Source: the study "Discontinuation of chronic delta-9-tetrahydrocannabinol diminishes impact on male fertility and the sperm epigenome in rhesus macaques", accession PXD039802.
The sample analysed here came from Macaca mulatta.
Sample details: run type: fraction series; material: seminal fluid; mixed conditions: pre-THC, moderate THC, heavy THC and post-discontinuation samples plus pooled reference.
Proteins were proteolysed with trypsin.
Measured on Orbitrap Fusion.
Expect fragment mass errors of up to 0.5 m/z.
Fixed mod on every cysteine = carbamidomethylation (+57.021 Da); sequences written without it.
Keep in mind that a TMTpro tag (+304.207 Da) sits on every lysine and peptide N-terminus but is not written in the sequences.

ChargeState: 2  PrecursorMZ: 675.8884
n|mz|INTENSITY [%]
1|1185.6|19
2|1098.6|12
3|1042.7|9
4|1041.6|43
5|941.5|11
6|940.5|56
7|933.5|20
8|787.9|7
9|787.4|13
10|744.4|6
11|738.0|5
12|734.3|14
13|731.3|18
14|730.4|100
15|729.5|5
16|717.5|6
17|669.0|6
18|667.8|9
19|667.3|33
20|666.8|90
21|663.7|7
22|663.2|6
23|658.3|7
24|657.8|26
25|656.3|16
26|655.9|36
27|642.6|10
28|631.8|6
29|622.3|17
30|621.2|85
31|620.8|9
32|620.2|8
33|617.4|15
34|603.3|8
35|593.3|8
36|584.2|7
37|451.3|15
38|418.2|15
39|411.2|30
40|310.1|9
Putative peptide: IAQLPLTGSM[Oxidation]
Match confidence: near certain
Modifications: oxidation on M10; Chemical formula: C53[13C]7H104N12[15N]2O18S; Mass error: +5.4 ppm; Matched intensity: 69%; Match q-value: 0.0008; Precursor neutral mass: 1349.762 Da; Termini: one end was not made by the enzyme
Peak labels:
m/z 310.1: y3
m/z 411.2: y4
m/z 418.2: b1
m/z 603.3: y6-H2O
m/z 617.4: b3
m/z 621.2: y6
m/z 622.3: y6 iso1
m/z 666.8: precursor-H2O 2+
m/z 730.4: b4
m/z 731.3: b4 iso1
m/z 734.3: y7
m/z 933.5: y9
m/z 940.5: b6
m/z 941.5: b6 iso1
m/z 1041.6: b7
m/z 1042.7: b7 iso1
m/z 1098.6: b8
m/z 1185.6: b9